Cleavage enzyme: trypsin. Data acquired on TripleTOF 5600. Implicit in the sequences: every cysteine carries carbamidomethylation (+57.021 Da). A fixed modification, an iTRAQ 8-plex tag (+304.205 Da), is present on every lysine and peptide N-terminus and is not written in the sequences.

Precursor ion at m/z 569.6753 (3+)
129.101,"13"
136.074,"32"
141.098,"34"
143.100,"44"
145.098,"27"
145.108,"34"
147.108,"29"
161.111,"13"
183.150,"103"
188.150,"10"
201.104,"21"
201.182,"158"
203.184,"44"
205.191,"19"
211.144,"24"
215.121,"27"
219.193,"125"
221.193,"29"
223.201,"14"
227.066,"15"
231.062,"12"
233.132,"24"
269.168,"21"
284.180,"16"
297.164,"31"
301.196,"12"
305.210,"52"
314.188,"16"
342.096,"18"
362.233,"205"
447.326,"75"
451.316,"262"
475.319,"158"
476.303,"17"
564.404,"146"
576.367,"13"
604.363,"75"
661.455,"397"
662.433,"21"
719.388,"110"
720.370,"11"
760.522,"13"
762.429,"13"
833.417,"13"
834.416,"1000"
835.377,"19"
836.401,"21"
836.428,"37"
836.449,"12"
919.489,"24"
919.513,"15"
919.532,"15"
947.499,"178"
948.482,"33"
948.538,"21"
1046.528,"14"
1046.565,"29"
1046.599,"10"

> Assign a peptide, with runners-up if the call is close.
GIEDDIVPLK
Est. probability: 0.99
Close rivals: none

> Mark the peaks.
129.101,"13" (none)
136.074,"32" (none)
141.098,"34" (none)
143.100,"44" (none)
145.098,"27" (none)
145.108,"34" (none)
147.108,"29" (none)
161.111,"13" (none)
183.150,"103" (internal PL-CO)
188.150,"10" (none)
201.104,"21" (none)
201.182,"158" (none)
203.184,"44" (none)
205.191,"19" (none)
211.144,"24" (internal PL)
215.121,"27" (none)
219.193,"125" (none)
221.193,"29" (none)
223.201,"14" (none)
227.066,"15" (none)
231.062,"12" (internal DD)
233.132,"24" (none)
269.168,"21" (none)
284.180,"16" (none)
297.164,"31" (none)
301.196,"12" (none)
305.210,"52" (tag ion)
314.188,"16" (none)
342.096,"18" (none)
362.233,"205" (b1)
447.326,"75" (a2)
451.316,"262" (y1)
475.319,"158" (b2)
476.303,"17" (none)
564.404,"146" (y2)
576.367,"13" (a3)
604.363,"75" (b3)
661.455,"397" (y3)
662.433,"21" (none)
719.388,"110" (b4)
720.370,"11" (none)
760.522,"13" (y4)
762.429,"13" (none)
833.417,"13" (none)
834.416,"1000" (b5)
835.377,"19" (none)
836.401,"21" (none)
836.428,"37" (none)
836.449,"12" (none)
919.489,"24" (none)
919.513,"15" (none)
919.532,"15" (none)
947.499,"178" (b6)
948.482,"33" (none)
948.538,"21" (none)
1046.528,"14" (none)
1046.565,"29" (b7)
1046.599,"10" (none)

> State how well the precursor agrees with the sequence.
The expected m/z is 569.6765, making the error -2.0 ppm.

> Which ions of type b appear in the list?
b1, b2, b3, b4, b5, b6 and b7.

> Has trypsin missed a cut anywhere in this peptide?
It has none.

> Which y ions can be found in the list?
y1, y2, y3 and y4.